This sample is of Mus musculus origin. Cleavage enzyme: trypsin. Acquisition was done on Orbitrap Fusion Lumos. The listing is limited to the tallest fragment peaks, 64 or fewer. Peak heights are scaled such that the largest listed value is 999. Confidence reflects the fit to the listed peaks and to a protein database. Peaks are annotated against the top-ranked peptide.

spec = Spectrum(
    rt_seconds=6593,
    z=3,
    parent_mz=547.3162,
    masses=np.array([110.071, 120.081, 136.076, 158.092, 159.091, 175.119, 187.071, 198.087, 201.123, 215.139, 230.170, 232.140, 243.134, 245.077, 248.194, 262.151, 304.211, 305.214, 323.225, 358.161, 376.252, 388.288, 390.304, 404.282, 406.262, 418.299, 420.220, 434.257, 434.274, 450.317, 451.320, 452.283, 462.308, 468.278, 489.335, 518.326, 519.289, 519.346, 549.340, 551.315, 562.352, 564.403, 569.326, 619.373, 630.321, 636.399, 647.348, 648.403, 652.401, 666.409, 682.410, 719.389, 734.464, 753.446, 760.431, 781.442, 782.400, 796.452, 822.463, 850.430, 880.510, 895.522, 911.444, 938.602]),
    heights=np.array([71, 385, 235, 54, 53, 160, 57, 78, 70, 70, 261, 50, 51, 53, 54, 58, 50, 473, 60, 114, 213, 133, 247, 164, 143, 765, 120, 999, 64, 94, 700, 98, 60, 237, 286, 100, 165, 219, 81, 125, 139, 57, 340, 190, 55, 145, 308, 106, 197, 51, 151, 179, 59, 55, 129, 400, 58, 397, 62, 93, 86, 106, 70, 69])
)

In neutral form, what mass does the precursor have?
Applying (m/z − 1.00728) × 3 yields 1638.927 Da.

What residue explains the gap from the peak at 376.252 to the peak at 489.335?
Measured gap 113.083 versus residue mass 113.084: a match to leucine or isoleucine (L/I).

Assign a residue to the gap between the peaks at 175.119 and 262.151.
Delta = 87.032; match: serine (S) (residue mass 87.032).

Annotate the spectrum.
136.076 imm(Y)
158.092 y(1)-NH3+
175.119 y(1)+
262.151 y(2)+
305.214 tag ion
376.252 b(1)+
420.220 y(4)+
489.335 b(2)+
519.289 y(5)+
630.321 y(6)-NH3+
647.348 y(6)+
652.401 b(3)+
753.446 a(4)+
760.431 y(7)+
781.442 b(4)+
880.510 b(5)+

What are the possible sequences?
[TMTpro]-AIYEVLQVASSR, very high, 99%

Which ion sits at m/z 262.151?
m/z 262.151 represents y(2)+, namely the last 2 residues (SR), charge 1+.